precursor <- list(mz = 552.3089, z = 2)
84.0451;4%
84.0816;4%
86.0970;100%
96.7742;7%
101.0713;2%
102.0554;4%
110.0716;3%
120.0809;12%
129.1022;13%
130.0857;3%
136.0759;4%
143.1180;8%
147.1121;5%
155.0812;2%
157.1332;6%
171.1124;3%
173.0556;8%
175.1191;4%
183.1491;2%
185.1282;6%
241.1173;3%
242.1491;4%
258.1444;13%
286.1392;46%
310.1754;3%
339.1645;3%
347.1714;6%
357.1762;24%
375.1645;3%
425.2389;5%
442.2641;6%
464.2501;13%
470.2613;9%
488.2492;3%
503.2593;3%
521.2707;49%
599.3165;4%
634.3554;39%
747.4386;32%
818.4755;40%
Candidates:
  DGLALLGPGYK: 99%
Chemical formula: C51H82N12O15
Monoisotopic mass: 1102.6023 Da
Matched intensity: 88%
Observed mass: 1102.603 Da
Peak annotations: {"Imm-K-NH3": 84.0816, "Imm-L/I": 86.0970, "y1-H2O": 129.1022, "y1-NH3": 130.0857, "Imm-Y": 136.0759, "internal GL-CO": 143.1180, "y1": 147.1121, "internal GP": 155.0812, "internal LA-CO": 157.1332, "internal GL": 171.1124, "b2": 173.0556, "internal LA": 185.1282, "internal GLA": 242.1491, "a3": 258.1444, "b3": 286.1392, "y2": 310.1754, "b4-H2O": 339.1645, "b4": 357.1762, "internal GPGY": 375.1645, "a5": 442.2641, "y4": 464.2501, "b5": 470.2613, "y5": 521.2707, "y6": 634.3554, "y7": 747.4386, "y8": 818.4755}

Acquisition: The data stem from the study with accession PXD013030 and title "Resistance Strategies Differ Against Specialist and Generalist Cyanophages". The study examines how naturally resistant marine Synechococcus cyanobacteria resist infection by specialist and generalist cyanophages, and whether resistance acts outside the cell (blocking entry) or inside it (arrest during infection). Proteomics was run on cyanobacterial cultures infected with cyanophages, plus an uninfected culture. Sample details: organism: Synechococcus; treatment: cyanophage infection. Proteins were proteolysed with trypsin. Measured on Q Exactive (HCD).